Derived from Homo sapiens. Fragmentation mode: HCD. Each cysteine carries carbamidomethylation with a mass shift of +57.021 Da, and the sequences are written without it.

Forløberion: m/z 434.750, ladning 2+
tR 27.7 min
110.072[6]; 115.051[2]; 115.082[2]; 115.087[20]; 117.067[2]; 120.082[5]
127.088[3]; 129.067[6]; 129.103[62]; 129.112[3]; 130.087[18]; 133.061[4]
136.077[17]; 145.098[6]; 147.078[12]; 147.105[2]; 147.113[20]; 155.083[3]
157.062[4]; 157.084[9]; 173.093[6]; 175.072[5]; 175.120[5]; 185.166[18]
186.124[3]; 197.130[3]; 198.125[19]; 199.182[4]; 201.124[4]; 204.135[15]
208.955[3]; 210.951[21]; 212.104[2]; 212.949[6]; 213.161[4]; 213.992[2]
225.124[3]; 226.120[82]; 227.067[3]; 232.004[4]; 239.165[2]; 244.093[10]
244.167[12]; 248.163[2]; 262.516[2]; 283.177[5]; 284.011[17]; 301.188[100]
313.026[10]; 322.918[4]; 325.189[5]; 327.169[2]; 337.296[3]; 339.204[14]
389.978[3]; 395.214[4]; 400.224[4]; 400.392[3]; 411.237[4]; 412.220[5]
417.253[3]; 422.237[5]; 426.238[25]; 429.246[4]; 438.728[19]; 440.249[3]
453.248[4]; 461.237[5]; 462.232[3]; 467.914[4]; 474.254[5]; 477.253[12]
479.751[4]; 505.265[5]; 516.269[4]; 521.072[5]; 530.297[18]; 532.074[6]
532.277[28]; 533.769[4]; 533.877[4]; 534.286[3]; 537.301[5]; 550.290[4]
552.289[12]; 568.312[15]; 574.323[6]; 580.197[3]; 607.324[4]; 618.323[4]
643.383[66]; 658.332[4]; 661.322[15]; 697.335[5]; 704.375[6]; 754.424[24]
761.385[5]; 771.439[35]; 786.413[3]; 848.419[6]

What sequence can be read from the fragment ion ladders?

Neutral mass 867.485 Da (precursor m/z 434.750, 2+).

The y ions, taken from the C-terminus, build up from water plus a proton (19.018):
y1 147.113: +128.095 = K
y2 204.135: +57.022 = G
y3 301.188: +97.053 = P
y4 429.246: +128.058 = Q
y5 530.297: +101.051 = T
y6 643.383: +113.086 = L/I
y7 771.439: +128.056 = Q
From the last y ion to the whole peptide (MH+): 97.05 = P

b ladder from the N-terminus, baseline proton = 1.007:
b2 226.120: +225.113 = possibly P + Q (order not shown)
b3 339.204: +113.084 = L/I
b4 440.249: +101.045 = T
b5 568.312: +128.063 = Q
MH+ minus water minus the last b ion: 282.17 = an unassigned stretch

The matching peptide is PQLTQPGK; 867.481 Da is its calculated mass. These steps cannot tell L from I.

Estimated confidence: 0.99
Labelled peaks: 301.19 y3 | 226.12 b2 | 643.38 y6 | 129.10 y1-H2O | 771.44 y7 | 426.24 precursor-NH3^2 | 147.11 y1 | 198.13 a2 | 530.30 y5 | 130.09 y1-NH3 | 204.14 y2 | 568.31 b5 | 339.20 b3 | 704.38 b7-H2O | 422.24 b4-H2O | 412.22 y4-NH3 | 283.18 y3-H2O | 411.24 y4-H2O | 429.25 y4 | 155.08 int(PG) | 186.12 y2-H2O | 440.25 b4 | 127.09 int(PG-CO) | 327.17 int(TQP)